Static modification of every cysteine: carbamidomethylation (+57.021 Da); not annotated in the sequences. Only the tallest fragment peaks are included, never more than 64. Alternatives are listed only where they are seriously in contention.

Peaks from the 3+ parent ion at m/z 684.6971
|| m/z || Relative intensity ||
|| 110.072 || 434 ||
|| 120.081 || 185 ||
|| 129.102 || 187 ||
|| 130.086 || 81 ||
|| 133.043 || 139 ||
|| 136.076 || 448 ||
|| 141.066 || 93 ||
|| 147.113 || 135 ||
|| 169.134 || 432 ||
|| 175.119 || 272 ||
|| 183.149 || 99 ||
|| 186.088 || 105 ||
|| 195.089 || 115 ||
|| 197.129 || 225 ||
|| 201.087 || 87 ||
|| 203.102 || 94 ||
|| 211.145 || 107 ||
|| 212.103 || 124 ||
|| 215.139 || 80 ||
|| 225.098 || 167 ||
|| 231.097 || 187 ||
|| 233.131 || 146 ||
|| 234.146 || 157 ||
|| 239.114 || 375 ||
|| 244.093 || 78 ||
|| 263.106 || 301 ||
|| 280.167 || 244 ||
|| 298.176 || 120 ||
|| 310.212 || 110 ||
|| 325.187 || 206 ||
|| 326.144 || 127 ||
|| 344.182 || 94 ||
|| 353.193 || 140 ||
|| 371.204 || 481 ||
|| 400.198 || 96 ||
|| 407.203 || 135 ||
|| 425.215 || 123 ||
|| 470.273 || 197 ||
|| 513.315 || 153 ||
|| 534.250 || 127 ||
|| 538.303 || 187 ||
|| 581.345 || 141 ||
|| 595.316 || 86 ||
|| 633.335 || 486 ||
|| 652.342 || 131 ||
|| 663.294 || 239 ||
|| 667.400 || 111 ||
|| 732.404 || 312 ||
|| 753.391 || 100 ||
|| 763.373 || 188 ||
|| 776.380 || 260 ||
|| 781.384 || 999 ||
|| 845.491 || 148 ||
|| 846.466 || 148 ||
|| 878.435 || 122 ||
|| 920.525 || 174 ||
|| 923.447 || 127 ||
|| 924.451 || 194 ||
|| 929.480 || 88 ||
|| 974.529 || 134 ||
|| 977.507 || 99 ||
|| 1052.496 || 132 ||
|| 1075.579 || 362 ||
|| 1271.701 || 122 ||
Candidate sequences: {"THSVLGGEPVTELVYVHSK": "99%"}
Monoisotopic mass: 2051.0688 Da
Error: +0.3 ppm
Bonds covered: 17 of 18
Observed mass: 2051.069 Da
Annotation: y1+ 147.113, y2+ 234.146, y3+ 371.204, y4+ 470.273, y5+ 633.335, y6+ 732.404, y7+ 845.491, y8+ 974.529, y9+ 1075.579, y11+ 1271.701, b2+ 239.114, b3+ 326.144, b4+ 425.215, b5+ 538.303, b6+ 595.316, b7+ 652.342, b8+ 781.384, b9+ 878.435, b10+ 977.507, y1-H2O+ 129.102, y1-NH3+ 130.086, y3-H2O+ 353.193, b4-H2O+ 407.203, b8-H2O+ 763.373, a8+ 753.391, PV-CO internal 169.134, PV internal 197.129, TE-CO internal 203.102, HS internal 225.098, TE internal 231.097, GGE internal 244.093, PVT-H2O internal 280.167, PVT internal 298.176, TEL internal 344.182, YVH internal 400.198, immonium H 110.072, immonium Y 136.076

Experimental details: The study's record names Spodoptera frugiperda and Trichoplusia ni. Sample conditions: strain: Sf21; material: cells; extract: tryptic peptides, high pH reversed-phase prefractionated; method: MaxQuant Andromeda peak list, HCD FTMS. Protein digestion was performed with trypsin. Fragments with a clear isotope pattern were recalculated as singly charged ions.